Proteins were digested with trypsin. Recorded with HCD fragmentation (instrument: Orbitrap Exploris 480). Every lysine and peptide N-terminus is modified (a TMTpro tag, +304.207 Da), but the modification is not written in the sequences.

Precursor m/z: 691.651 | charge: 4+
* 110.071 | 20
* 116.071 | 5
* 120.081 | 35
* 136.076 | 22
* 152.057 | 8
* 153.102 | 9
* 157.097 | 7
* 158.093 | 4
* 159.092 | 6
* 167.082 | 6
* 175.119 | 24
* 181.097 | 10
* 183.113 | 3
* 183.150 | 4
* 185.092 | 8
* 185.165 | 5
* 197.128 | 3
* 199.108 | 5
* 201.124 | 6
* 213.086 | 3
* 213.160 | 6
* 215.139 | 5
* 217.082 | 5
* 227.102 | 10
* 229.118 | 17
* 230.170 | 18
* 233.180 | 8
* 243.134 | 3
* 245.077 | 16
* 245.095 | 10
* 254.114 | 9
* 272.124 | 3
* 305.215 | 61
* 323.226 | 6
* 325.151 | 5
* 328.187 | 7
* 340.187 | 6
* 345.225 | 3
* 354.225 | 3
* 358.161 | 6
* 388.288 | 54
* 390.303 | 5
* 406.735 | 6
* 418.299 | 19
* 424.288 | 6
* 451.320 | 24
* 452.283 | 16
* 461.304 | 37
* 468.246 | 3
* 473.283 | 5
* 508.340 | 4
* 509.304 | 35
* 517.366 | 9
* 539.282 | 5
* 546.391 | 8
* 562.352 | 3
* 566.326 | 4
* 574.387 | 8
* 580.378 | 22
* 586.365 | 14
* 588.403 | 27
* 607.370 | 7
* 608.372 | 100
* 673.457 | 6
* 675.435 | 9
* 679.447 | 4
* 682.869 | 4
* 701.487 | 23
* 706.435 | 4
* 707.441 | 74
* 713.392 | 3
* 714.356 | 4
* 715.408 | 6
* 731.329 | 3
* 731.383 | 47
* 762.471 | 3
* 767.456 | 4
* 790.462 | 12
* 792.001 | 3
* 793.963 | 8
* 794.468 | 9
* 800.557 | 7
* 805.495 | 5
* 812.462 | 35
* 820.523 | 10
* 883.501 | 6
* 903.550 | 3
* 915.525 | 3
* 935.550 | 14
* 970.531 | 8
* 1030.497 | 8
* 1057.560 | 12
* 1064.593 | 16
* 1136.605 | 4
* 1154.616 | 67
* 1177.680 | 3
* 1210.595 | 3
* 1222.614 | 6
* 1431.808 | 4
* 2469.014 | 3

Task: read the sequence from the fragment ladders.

For precursor m/z 691.651 and charge 4+: neutral mass 2762.575 Da.

We read the y series from the C-terminus, starting from water plus a proton (19.018):
y1 175.119: +156.101 = R
y3 345.225: +170.106 = a gap (could be A + V, or G + L/I, in either order)
y4 473.283: +128.058 = Q
y5 586.365: +113.082 = L/I
y6 715.408: +129.043 = E
y7 812.462: +97.054 = P
y8 883.501: +71.039 = A
y9 970.531: +87.030 = S
y10 1057.560: +87.029 = S
y11 1154.616: +97.056 = P
From the final y ion to the full peptide (MH+): 1608.97 = unidentified residues

b ladder, starting at 1.007 for a proton, read from the N-terminus:
b1 452.283: +451.276 = F with the terminal +304.21
b2 509.304: +57.021 = G
b3 608.372: +99.068 = V
b4 707.441: +99.069 = V
b5 820.523: +113.082 = L/I
b6 935.550: +115.027 = D
b7 1064.593: +129.043 = E
b8 1177.680: +113.087 = L/I

b 1177.680 plus y 1154.616 differs from the neutral mass plus two protons by 432.29 = K(+304.21)

That gives FGVVLDELKPSSAPELQ[170.106 Da]R; these steps do not settle the rest. I and L are not distinguished.

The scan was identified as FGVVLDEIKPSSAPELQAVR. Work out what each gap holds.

The gap of 170.106 is AV, calculated 170.106.
Peptide mass: 2762.583 Da (calculated).

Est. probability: 99%
Assignments:
175.119  y1+
345.225  y3+
473.283  y4+
586.365  y5+
715.408  y6+
812.462  y7+
406.735  y7++
883.501  y8+
970.531  y9+
1057.560  y10+
1154.616  y11+
793.963  y12++
452.283  b1+
509.304  b2+
608.372  b3+
707.441  b4+
820.523  b5+
935.550  b6+
1064.593  b7+
1177.680  b8+
805.495  b9++
158.093  y1-NH3+
1136.605  y11-H2O+
424.288  a1+
580.378  a3+
679.447  a4+
157.097  internal GV
167.082  internal PS-H2O
185.092  internal PS
185.165  internal VL-CO
199.108  internal PE-CO
201.124  internal LD-CO
213.160  internal VL
215.139  internal EI-CO
217.082  internal DE-CO
227.102  internal PE
229.118  internal LD
243.134  internal EI
245.077  internal DE
254.114  internal PSS-H2O
272.124  internal PSS
328.187  internal VLD
340.187  internal PEL
358.161  internal LDE
468.246  internal PELQ
539.282  internal PELQA
546.391  internal IK
675.435  internal EIK
790.462  internal DEIK
120.081  immonium F
305.215  cleaved tag
794.468  y12++ M+1